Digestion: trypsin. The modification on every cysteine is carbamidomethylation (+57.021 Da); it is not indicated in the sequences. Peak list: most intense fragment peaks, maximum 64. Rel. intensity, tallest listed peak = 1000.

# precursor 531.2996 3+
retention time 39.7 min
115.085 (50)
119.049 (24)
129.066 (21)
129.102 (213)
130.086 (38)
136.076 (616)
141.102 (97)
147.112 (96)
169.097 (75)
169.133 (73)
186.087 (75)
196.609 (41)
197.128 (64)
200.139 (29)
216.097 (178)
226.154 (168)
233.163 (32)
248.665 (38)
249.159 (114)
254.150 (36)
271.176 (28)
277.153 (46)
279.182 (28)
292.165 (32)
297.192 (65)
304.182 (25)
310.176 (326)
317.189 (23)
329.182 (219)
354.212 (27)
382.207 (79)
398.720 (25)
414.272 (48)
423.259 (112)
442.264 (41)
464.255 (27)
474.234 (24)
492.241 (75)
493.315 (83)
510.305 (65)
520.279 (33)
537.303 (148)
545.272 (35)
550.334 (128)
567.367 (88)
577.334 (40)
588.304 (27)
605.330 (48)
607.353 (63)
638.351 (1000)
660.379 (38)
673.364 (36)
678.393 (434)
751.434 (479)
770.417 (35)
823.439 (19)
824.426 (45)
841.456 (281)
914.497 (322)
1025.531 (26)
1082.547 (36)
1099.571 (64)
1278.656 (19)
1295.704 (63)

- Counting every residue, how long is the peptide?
  Peptide length = 14 residues.

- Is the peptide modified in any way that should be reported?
  Nope.

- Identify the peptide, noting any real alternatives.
  APKPVGQYITNIYK 99%

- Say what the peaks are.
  {"y5": 638.351, "imm. Y": 136.076, "y6": 751.434, "b7": 678.393, "y2": 310.176, "y7": 914.497, "b8": 841.456, "int. ITN": 329.182, "y1-H2O": 129.102, "int. TN": 216.097, "int. PK": 226.154, "y4": 537.303, "b6": 550.334, "int. YI-CO": 249.159, "y3": 423.259, "a2": 141.102, "y1": 147.112, "b5": 493.315, "int. PVGQ": 382.207, "b2": 169.097, "int. GQ": 186.087, "int. PV-CO": 169.133, "b3": 297.192, "y9": 1099.571, "int. PV": 197.128, "y11": 1295.704, "int. PKPVGQ": 607.353, "int. YI": 277.153, "b8-NH3": 824.426, "int. ITNI": 442.264, "b7-H2O": 660.379, "y1-NH3": 130.086, "int. PVG": 254.150, "y9-NH3": 1082.547, "int. PVGQY": 545.272, "y4-NH3": 520.279, "y2-H2O": 292.165, "b3-H2O": 279.182, "y8-NH3": 1025.531, "b8-H2O": 823.439}

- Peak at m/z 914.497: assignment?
  mz=914.497; ion=y7; description=the last 7 residues (YITNIYK), charge 1+

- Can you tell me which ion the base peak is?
  m/z 638.351 is y5: the last 5 residues (TNIYK), charge 1+.

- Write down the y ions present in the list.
  y1, y2, y3, y4, y5, y6, y7, y9 and y11.

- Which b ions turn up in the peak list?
  b2, b3, b5, b6, b7 and b8.